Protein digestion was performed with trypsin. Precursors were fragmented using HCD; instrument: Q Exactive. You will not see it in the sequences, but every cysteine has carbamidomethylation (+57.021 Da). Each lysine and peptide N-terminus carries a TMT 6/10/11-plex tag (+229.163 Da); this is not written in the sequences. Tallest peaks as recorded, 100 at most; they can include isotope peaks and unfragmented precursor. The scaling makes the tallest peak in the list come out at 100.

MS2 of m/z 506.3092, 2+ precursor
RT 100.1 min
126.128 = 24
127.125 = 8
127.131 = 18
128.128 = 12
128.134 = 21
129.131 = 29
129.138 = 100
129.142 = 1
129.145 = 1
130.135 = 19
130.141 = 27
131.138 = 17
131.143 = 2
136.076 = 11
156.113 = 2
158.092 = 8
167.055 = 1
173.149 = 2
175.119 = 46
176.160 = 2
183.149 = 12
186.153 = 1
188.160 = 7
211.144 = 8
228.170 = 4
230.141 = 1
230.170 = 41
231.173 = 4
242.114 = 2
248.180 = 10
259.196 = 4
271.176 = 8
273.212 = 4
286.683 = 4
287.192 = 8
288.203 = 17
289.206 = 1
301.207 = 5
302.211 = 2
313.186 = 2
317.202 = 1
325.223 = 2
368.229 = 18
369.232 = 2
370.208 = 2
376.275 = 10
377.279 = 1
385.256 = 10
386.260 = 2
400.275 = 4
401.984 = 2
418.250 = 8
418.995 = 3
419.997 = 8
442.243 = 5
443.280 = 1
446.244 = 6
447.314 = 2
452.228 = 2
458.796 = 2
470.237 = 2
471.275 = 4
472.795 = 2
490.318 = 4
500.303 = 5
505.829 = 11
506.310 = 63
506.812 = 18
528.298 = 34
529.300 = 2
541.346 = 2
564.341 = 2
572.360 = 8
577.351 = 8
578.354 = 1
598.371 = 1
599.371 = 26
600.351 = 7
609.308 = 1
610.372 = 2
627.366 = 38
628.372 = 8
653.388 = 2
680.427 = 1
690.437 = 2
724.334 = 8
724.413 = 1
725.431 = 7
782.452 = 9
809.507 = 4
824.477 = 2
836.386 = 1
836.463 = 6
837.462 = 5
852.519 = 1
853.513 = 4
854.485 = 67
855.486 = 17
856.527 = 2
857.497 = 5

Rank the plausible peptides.
* GPSGVPLR	0.98

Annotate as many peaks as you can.
126.128 [reporter]; 127.125 [reporter]; 127.131 [reporter]; 128.128 [reporter]; 128.134 [reporter]; 129.131 [reporter]; 129.138 [reporter]; 129.142 [reporter]; 129.145 [reporter]; 130.135 [reporter]; 130.141 [reporter]; 131.138 [reporter]; 131.143 [reporter]; 158.092 [y1-NH3]; 175.119 [y1]; 230.170 [cleaved tag]; 231.173 [cleaved tag 13C]; 242.114 [PSG internal]; 259.196 [a1]; 271.176 [y5++]; 287.192 [b1]; 288.203 [y2]; 289.206 [y2 13C]; 368.229 [y3-NH3]; 369.232 [y3-NH3 13C]; 385.256 [y3]; 386.260 [y3 13C]; 443.280 [a3]; 471.275 [b3]; 500.303 [a4]; 506.310 [precursor++]; 506.812 [precursor++ 13C]; 528.298 [b4]; 529.300 [b4 13C]; 541.346 [y5]; 599.371 [a5]; 610.372 [y6-H2O]; 627.366 [b5]; 628.372 [b5 13C]; 724.413 [b6]; 725.431 [y7]

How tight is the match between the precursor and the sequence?
The theoretical value, m/z 506.3111, yields a relative error of -3.7 ppm.

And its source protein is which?
Mucin-5AC (MUC5AC, P98088), residues 48 to 55.

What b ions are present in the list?
b1, b3, b4, b5 and b6.